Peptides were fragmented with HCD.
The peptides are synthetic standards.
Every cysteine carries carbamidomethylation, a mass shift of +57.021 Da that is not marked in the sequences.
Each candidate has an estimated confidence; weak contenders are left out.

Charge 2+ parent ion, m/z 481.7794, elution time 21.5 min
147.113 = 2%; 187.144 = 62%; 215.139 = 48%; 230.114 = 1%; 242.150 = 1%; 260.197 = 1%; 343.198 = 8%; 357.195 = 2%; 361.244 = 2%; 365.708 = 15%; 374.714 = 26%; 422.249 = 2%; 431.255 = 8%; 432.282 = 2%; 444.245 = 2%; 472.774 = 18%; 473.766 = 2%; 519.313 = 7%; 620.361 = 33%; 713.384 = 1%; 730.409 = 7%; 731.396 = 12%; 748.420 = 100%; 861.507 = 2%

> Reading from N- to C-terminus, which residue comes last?
Residue: lysine (K).

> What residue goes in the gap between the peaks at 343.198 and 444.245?
The gap amounts to 101.047; the matching residue is threonine (T) at residue mass 101.048.

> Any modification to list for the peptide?
Modifications to report: none.

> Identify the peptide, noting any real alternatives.
TLQTSATLK
Match confidence: almost certain

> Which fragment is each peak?
y1+ at 147.113, a2+ at 187.144, b2+ at 215.139, internal QT at 230.114, internal LQ at 242.150, y2+ at 260.197, b3+ at 343.198, y3+ at 361.244, y7-H2O++ at 365.708, y7++ at 374.714, y8-H2O++ at 422.249, y8++ at 431.255, y4+ at 432.282, b4+ at 444.245, precursor-H2O++ at 472.774, y5+ at 519.313, y6+ at 620.361, y7-H2O+ at 730.409, y7-NH3+ at 731.396, y7+ at 748.420, y8+ at 861.507